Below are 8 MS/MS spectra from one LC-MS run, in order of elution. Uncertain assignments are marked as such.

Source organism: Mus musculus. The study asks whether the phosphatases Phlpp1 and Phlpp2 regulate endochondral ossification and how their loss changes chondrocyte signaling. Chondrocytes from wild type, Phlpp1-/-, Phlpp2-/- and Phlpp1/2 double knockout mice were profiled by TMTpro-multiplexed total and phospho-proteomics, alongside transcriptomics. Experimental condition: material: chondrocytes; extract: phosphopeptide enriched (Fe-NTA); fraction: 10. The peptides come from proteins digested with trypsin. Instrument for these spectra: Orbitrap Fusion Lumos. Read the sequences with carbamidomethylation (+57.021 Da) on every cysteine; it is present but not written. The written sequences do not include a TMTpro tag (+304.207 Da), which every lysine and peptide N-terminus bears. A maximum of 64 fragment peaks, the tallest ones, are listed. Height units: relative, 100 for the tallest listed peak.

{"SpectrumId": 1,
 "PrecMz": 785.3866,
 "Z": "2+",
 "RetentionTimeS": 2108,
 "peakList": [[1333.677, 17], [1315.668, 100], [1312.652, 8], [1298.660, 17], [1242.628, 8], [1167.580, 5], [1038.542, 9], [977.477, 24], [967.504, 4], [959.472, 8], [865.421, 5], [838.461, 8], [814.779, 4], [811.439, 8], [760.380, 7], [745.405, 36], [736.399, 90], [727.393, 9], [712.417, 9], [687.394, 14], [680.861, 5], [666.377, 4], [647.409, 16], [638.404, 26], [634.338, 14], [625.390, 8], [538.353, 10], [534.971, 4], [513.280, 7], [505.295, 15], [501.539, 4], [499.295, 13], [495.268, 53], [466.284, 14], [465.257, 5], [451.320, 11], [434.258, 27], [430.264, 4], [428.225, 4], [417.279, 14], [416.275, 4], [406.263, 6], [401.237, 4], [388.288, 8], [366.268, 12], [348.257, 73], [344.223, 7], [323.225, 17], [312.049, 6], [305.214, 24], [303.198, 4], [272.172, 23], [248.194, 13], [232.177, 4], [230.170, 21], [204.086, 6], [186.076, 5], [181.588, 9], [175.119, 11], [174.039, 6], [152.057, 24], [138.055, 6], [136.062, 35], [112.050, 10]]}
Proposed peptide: EAEGS[+79.9663]SSSK, probability 95%
Chemical formula: C49[13C]14H107N12[15N]4O27P
Theoretical neutral mass: 1568.7580 Da
Bonds covered: 7 of 8
Explained peaks:
whole tag 305.214
a(1) 406.263
b(1) 434.258
y(1) 451.320
b(2) 505.295
y(2) 538.353
y(3) 625.390
b(3) 634.338
y(4) 712.417
parent-H3PO4++ 736.399
b(5)-H3PO4 760.380
y(6)-H3PO4 838.461
y(7)-H3PO4 967.504
y(8)-H3PO4 1038.542

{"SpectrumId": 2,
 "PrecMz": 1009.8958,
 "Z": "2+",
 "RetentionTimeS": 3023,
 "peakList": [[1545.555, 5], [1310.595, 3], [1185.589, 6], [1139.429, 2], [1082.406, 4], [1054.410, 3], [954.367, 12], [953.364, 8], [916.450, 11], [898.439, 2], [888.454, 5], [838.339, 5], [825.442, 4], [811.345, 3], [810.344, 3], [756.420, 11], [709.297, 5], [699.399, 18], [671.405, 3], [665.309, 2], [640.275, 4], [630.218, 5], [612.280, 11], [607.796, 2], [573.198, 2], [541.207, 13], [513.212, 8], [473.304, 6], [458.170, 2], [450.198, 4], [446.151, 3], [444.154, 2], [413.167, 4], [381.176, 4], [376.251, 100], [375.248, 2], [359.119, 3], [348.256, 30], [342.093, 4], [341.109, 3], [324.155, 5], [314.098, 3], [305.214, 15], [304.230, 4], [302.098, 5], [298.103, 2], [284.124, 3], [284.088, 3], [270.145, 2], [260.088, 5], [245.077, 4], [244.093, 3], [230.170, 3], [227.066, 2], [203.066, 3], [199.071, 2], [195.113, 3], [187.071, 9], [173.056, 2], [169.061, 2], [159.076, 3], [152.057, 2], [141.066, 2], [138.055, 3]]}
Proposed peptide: APPEGCVSEDEGEGDS[+79.9663], probability 80% or APPEGCVS[+79.9663]EDEGEGDS, probability 15%
Explained peaks (first sequence):
int EG-CO 159.076
int EG-H2O 169.061
int GD 173.056
int EG 187.071
int PP 195.113
y(2)-H3PO4 203.066
int ED-H2O 227.066
int GEG 244.093
int ED 245.077
y(3)-H3PO4 260.088
int DEG-H2O 284.088
int PEG 284.124
int DEG 302.098
whole tag 305.214
int PPE 324.155
a(1) 348.256
int GEGD 359.119
b(1) 376.251
int PPEG 381.176
int PEGC 444.154
y(5)-H3PO4 446.151
b(2) 473.304
int PPEGC 541.207
int PPEGCV 640.275
a(4) 671.405
b(4) 699.399
b(5) 756.420
a(6) 888.454
b(6)-H2O 898.439
b(6) 916.450
y(15)-H3PO4 1545.555

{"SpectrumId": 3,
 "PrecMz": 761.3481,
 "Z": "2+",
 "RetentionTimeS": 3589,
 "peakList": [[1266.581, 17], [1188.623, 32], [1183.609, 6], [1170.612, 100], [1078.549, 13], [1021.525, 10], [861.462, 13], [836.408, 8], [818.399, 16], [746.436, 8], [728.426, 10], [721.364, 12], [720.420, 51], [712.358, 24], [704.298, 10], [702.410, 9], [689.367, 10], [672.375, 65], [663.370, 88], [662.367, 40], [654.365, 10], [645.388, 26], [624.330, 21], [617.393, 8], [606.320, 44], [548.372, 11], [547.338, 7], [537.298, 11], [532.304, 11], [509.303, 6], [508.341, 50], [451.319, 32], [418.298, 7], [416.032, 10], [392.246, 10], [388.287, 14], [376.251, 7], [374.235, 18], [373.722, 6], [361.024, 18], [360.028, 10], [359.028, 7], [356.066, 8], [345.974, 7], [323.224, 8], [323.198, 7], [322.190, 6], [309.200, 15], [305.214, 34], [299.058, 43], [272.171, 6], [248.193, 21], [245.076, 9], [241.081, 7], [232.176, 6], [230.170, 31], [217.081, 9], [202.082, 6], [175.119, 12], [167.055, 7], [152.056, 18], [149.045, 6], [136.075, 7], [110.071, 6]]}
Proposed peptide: S[+79.9663]YS[+79.9663]PDGK, probability 65% or SY[+79.9663]S[+79.9663]PDGK, probability 30%
Explained peaks (first sequence):
immonium Y 136.075
whole tag 305.214
y(1) 451.319
y(2) 508.341
b(2)-H3PO4 537.298
y(4)-H2O 702.410
b(3)-H3PO4 704.298
parent-H3PO4++ 712.358
y(4) 720.420

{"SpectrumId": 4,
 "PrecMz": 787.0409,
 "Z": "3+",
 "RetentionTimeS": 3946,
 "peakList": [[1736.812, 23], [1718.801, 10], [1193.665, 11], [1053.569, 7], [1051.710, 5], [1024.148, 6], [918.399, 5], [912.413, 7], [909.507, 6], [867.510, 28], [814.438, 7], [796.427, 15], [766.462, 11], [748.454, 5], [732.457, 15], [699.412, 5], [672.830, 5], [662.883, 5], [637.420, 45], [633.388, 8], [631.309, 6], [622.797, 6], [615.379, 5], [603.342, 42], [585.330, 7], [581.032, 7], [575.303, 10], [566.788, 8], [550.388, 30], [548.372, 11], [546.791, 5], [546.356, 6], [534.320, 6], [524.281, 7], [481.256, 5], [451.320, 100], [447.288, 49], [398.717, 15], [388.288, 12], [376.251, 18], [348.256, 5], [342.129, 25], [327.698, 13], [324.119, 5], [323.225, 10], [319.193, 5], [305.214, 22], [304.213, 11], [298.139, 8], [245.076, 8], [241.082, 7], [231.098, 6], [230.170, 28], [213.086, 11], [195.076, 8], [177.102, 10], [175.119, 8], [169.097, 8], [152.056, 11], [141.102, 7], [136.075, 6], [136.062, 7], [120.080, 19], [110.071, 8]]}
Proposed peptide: AASS[+79.9663]PNLS[+79.9663]NGETESVK, probability 99%
Chemical formula: C80[13C]14H159N21[15N]4O40P2
Theoretical neutral mass: 2358.1002 Da
Bonds covered: 10 of 15
Explained peaks:
int ET-H2O 213.086
int ET 231.098
whole tag 305.214
a(1) 348.256
b(1) 376.251
b(2) 447.288
y(1) 451.320
b(3) 534.320
y(2) 550.388
y(8)-H2O++ 575.303
b(4)-H3PO4 603.342
y(3) 637.420
y(4)-H2O 748.454
y(4) 766.462
b(6)-H3PO4 814.438
y(5) 867.510
b(6) 912.413
y(7) 1053.569

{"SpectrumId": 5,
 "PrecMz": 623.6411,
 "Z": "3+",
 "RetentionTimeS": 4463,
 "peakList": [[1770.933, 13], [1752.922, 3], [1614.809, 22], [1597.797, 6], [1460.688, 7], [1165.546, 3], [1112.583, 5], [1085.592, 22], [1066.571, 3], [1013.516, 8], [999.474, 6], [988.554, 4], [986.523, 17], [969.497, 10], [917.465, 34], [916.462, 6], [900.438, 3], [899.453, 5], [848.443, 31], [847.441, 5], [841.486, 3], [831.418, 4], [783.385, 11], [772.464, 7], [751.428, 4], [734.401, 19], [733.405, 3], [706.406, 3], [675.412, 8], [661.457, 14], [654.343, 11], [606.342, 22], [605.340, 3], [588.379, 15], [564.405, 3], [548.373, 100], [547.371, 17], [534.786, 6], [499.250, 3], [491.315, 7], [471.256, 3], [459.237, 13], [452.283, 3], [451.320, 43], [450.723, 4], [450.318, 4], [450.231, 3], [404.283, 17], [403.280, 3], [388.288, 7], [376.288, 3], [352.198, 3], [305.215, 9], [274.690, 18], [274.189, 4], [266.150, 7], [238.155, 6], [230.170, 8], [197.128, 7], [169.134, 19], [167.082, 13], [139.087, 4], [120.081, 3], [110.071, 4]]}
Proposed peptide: FSDEFS[+79.9663]PSHK, probability 99%
Chemical formula: C69[13C]14H124N15[15N]4O27P
Theoretical neutral mass: 1867.9003 Da
Bonds covered: 7 of 9
Explained peaks:
immonium H 110.071
immonium F 120.081
whole tag 305.215
y(1) 451.320
b(1) 452.283
y(2) 588.379
b(3) 654.343
y(3) 675.412
y(4) 772.464
b(4) 783.385
y(5)-H3PO4 841.486
y(6)-H3PO4 988.554
b(6)-H3PO4 999.474

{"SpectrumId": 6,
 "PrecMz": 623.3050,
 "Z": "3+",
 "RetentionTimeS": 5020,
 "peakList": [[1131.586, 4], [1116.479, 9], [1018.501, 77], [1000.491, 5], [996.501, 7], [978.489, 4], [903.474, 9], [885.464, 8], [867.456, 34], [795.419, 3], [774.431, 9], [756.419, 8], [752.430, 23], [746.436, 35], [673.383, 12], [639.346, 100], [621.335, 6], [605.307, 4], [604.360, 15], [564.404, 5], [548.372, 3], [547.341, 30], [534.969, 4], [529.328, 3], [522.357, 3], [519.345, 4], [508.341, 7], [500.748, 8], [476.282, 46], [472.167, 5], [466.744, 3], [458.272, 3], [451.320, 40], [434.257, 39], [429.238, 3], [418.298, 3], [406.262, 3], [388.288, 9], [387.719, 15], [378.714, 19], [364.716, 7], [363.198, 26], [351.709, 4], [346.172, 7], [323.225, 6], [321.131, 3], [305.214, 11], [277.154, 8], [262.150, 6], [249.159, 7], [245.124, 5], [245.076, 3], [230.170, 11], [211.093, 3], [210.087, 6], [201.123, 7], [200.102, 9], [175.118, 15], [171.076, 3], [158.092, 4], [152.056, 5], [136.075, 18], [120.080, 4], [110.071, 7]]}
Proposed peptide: ELGS[+79.9663]TEDIYITSR, probability 70% or ELGST[+79.9663]EDIYITSR, probability 25%
Explained peaks (first sequence):
immonium Y 136.075
y(1)-NH3 158.092
y(1) 175.118
int ED 245.076
y(2)-NH3 245.124
int IY-CO 249.159
y(2) 262.150
int IY 277.154
whole tag 305.214
y(3)-NH3 346.172
y(3) 363.198
a(1) 406.262
b(1) 434.257
y(4)-H2O 458.272
y(4) 476.282
a(2) 519.345
b(2)-H2O 529.328
b(2) 547.341
b(3) 604.360
y(5)-H2O 621.335
y(5) 639.346
b(4)-H3PO4 673.383
y(6) 752.430
b(5)-H3PO4 774.431
y(7) 867.456
b(6)-H3PO4 903.474
y(8)-H2O 978.489
y(8) 996.501
b(7)-H3PO4 1018.501
b(7) 1116.479
b(8)-H3PO4 1131.586

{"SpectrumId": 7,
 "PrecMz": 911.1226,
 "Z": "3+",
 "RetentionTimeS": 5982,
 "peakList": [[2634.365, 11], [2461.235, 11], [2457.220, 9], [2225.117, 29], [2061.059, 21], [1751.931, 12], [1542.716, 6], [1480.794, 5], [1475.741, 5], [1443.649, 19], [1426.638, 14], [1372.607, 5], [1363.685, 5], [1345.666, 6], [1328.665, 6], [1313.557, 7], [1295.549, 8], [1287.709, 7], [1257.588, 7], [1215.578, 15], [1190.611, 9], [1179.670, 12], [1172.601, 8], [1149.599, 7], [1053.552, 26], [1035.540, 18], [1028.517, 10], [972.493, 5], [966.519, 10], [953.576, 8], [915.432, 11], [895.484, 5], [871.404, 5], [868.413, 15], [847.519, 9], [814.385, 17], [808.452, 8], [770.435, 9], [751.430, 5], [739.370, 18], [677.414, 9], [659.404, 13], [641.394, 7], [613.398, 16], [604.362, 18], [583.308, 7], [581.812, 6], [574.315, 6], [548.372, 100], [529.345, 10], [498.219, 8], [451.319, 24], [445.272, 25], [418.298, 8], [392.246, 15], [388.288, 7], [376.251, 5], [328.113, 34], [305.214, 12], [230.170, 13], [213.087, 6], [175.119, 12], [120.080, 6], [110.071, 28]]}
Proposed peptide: AS[+79.9663]PVESDSSSIPDDLGLEPK, probability 99%
Chemical formula: C102[13C]14H190N23[15N]4O45P
Theoretical neutral mass: 2730.3498 Da
Bonds covered: 8 of 19
Explained peaks:
whole tag 305.214
int PDD 328.113
b(1) 376.251
b(2)-H3PO4 445.272
y(1) 451.319
int PDDLG 498.219
y(2) 548.372
b(4)-H3PO4 641.394
y(3)-H2O 659.404
y(3) 677.414
b(4) 739.370
b(5)-H3PO4 770.435
y(5) 847.519
b(5) 868.413
b(7)-H3PO4 972.493
y(9) 1287.709
b(10)-H2O 1313.557
b(11)-H2O 1426.638

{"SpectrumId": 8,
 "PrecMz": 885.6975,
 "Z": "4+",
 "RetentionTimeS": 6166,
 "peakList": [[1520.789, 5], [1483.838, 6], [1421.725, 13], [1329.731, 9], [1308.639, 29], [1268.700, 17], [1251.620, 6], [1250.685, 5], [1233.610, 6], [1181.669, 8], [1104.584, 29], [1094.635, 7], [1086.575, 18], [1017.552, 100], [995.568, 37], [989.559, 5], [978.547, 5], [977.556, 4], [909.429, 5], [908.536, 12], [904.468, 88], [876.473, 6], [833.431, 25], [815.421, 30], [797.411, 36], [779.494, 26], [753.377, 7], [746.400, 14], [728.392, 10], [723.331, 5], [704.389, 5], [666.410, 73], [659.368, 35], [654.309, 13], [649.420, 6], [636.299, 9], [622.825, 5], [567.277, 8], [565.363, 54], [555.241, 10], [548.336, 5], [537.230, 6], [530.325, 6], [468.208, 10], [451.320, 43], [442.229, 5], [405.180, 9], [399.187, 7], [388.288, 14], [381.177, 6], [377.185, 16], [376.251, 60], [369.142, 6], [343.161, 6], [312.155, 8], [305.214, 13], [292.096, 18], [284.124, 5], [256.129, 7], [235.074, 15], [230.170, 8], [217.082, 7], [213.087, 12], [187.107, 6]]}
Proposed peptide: APGESSAISM[+15.9949]GIVSVSS[+79.9663]PDVSSVSELTNK, probability 65% or APGESSAISM[+15.9949]GIVSVS[+79.9663]SPDVSSVSELTNK, probability 15% or APGESSAISM[+15.9949]GIVS[+79.9663]VSSPDVSSVSELTNK, probability 15%
Explained peaks (first sequence):
int VS 187.107
int PD 213.087
int ES 217.082
int SM[+15.9949] 235.074
int PGE 284.124
int SM[+15.9949]G 292.096
whole tag 305.214
int PDV 312.155
b(1) 376.251
int PDVS 399.187
int ISM[+15.9949]G 405.180
y(1) 451.320
b(3) 530.325
y(2)-NH3 548.336
y(2) 565.363
b(4) 659.368
y(3) 666.410
b(5)-H2O 728.392
b(5) 746.400
y(4) 779.494
b(6)-H2O 815.421
b(6) 833.431
a(7) 876.473
b(7) 904.468
y(5) 908.536
y(6)-H2O 977.556
y(6)-NH3 978.547
a(8) 989.559
y(6) 995.568
b(8) 1017.552
b(9)-H2O 1086.575
y(7) 1094.635
b(9) 1104.584
y(8) 1181.669
b(10)-H2O 1233.610
y(9)-H2O 1250.685
b(10) 1251.620
y(9) 1268.700
b(11) 1308.639
b(12) 1421.725
b(13) 1520.789